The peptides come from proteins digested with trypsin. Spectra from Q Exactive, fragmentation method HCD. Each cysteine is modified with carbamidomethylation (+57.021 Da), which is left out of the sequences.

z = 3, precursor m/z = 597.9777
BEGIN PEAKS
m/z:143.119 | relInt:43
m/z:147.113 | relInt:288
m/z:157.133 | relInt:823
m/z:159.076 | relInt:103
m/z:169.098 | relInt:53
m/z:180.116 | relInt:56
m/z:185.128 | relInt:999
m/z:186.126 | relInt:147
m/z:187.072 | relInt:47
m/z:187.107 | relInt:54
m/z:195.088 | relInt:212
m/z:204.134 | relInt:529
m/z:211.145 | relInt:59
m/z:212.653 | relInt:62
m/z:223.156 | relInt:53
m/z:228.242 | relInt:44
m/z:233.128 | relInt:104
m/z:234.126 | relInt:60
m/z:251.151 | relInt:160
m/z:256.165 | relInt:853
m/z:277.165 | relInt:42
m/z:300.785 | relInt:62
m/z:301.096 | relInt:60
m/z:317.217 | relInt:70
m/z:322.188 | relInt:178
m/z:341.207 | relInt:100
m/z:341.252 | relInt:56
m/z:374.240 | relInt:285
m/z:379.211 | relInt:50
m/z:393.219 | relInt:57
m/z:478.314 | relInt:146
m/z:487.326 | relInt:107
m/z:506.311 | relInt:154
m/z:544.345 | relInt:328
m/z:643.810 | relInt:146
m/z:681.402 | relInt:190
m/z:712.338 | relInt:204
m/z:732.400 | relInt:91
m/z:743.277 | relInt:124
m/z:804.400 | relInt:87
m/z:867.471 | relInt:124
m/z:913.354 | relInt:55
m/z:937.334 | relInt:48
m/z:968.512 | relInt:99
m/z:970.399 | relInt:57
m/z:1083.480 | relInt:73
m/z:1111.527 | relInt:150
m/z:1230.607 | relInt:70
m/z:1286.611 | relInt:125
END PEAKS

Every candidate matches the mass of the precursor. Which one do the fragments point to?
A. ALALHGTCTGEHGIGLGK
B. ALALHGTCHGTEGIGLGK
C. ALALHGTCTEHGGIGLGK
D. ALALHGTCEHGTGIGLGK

It's A: ALALHGTCTGEHGIGLGK.

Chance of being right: 99%
Peak assignments:
147.113 y1
157.133 a2
159.076 GT internal
185.128 b2
187.072 GE internal
187.107 y2-NH3
195.088 HG internal
204.134 y2
223.156 LH-CO internal
251.151 LH internal
256.165 b3
317.217 y3
322.188 ALH internal
341.207 y7^2
374.240 y4
379.211 ALHG internal
478.314 a5
487.326 y5
506.311 b5
544.345 y6
643.810 y13^2
681.402 y7
712.338 y14^2
804.400 y16^2
867.471 y9
968.512 y10
1111.527 b11
1286.611 y13